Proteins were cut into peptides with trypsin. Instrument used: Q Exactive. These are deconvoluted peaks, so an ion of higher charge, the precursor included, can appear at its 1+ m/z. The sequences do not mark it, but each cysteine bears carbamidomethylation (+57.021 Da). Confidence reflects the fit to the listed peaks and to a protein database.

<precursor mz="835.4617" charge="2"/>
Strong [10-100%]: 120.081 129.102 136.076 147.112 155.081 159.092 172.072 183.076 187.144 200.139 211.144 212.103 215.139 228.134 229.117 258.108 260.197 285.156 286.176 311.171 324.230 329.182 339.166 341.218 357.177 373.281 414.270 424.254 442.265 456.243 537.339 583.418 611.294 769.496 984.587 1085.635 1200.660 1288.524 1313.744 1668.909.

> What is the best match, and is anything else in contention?
EAGVLDTSQWPLLLK (prob. 0.99)

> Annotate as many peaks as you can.
129.102 is y1-H2O, 147.112 is y1, 159.092 is imm. W, 183.076 is b2-H2O, 211.144 is internal PL, 228.134 is internal AGV, 229.117 is internal LD, 258.108 is b3, 260.197 is y2, 324.230 is internal PLL, 329.182 is a4, 339.166 is b4-H2O, 341.218 is internal AGVL, 357.177 is b4, 373.281 is y3, 583.418 is y5, 769.496 is y6, 984.587 is y8, 1085.635 is y9, 1200.660 is y10, 1313.744 is y11

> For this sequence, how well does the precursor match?
Referenced to the computed m/z of 835.4616, the error is +0.1 ppm.